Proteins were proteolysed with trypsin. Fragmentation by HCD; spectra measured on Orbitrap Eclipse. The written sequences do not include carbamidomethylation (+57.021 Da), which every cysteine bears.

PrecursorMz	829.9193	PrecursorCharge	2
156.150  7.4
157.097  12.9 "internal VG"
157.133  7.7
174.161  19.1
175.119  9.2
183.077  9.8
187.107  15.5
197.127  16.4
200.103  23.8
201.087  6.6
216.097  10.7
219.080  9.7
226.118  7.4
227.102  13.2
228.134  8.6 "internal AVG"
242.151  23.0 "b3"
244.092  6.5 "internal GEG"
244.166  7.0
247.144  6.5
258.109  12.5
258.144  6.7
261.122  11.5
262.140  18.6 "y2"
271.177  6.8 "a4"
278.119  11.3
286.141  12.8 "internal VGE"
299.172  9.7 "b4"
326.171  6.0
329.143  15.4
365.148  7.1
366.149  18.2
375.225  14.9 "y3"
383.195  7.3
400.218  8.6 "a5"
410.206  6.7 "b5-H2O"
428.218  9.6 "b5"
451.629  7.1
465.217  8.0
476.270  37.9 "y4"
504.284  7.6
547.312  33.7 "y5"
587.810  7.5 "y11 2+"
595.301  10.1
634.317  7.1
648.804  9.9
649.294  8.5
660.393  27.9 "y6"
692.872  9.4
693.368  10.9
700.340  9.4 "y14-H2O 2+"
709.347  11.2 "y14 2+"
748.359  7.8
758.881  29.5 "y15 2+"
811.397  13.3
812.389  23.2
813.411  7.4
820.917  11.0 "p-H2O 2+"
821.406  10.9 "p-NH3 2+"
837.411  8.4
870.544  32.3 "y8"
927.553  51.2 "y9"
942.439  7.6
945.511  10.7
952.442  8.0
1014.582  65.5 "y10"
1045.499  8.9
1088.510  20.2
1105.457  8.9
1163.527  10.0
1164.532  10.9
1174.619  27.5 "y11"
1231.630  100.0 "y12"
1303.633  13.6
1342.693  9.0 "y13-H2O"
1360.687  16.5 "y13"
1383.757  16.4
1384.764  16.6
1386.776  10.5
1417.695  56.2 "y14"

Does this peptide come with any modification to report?
No reportable modification.

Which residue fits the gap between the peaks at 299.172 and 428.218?
The distance between the peaks is 129.046, which fits the residue mass of glutamate (E), 129.043.

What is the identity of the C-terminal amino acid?
Lysine (K).

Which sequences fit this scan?
1) AAVGEGCSGPLLATLDK [0.99]

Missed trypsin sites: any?
No.

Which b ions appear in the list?
b3, b4 and b5.